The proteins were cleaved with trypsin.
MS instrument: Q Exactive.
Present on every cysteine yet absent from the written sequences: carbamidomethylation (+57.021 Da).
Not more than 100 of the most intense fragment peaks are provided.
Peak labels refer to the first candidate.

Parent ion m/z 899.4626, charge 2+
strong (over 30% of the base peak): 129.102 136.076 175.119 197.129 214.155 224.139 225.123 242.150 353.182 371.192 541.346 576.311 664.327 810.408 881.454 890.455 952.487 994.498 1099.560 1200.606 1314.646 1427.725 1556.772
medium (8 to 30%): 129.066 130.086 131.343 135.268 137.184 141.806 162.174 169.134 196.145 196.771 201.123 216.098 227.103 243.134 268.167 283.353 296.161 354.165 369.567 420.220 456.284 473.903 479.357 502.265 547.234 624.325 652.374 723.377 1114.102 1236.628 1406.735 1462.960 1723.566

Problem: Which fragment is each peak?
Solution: y1 +R 175.119; y6 576.311; y7 +F 723.377; y8 +S 810.408; y9 +A 881.454; y10 +A 952.487; y11 +F 1099.560; y12 +T 1200.606; y13 +N 1314.646; y14 +I 1427.725; y15 +E 1556.772; b2 +QI 242.150; b3 +E 371.192; y5-NH3 502.265; b2-H2O 224.139; b2-NH3 225.123; b3-H2O 353.182; b3-NH3 354.165; a2 214.155; p-H2O^2 890.455; int LS 201.123; int NT 216.098; int IE 243.134

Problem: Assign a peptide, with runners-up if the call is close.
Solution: QIEINTFAASFGGLSSR
P(correct): 0.99

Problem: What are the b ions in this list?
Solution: b2 and b3.

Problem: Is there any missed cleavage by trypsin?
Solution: It has none.

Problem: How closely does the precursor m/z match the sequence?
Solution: Compared with the calculated m/z (899.4601), the error amounts to +2.7 ppm.